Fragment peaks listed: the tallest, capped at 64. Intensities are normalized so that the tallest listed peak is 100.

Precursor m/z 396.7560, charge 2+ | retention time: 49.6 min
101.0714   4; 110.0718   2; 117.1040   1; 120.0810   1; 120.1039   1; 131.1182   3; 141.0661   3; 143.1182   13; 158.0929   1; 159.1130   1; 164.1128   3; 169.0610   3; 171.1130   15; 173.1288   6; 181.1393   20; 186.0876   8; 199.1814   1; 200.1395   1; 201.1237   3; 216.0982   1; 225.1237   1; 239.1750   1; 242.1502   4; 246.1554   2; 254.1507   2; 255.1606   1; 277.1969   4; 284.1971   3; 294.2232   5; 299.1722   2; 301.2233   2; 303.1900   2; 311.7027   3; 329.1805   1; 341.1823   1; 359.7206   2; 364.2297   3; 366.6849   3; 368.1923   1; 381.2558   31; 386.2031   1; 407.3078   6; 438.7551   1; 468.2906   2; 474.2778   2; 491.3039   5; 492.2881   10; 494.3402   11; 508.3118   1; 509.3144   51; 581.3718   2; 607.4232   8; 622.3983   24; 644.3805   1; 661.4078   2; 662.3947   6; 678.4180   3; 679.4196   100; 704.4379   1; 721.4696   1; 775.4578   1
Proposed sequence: LGLQSLR[Label:13C(6)]
Confidence in the match: 0.99
Formula: C28[13C]6H63N11O10; Theoretical neutral mass: 791.4961 Da; Mass error: +1.7 ppm; Intensity explained: 80%; Precursor neutral mass: 791.497 Da; Stretches of unproven order: none
Assignments: 101.0714 imm Q, 143.1182 a(2), 164.1128 y(1)-NH3, 171.1130 b(2), 173.1288 int. SL-CO, 181.1393 y(1), 201.1237 int. SL, 216.0982 int. QS, 242.1502 int. LQ, 246.1554 y(4)-H2O^2, 255.1606 y(4)^2, 277.1969 y(2)-NH3, 284.1971 b(3), 294.2232 y(2), 299.1722 int. GLQ, 303.1900 y(5)-NH3^2, 311.7027 y(5)^2, 329.1805 int. LQS, 364.2297 y(3)-NH3, 381.2558 y(3), 386.2031 int. GLQS, 491.3039 y(4)-H2O, 492.2881 y(4)-NH3, 509.3144 y(4), 622.3983 y(5), 661.4078 y(6)-H2O, 662.3947 y(6)-NH3, 679.4196 y(6)

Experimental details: The sample is from Homo sapiens. Sample conditions: strain: SNU-1; material: cells; health: stomach cancer; fraction: fraction 7. Digested with trypsin. Acquisition: HCD on Q Exactive.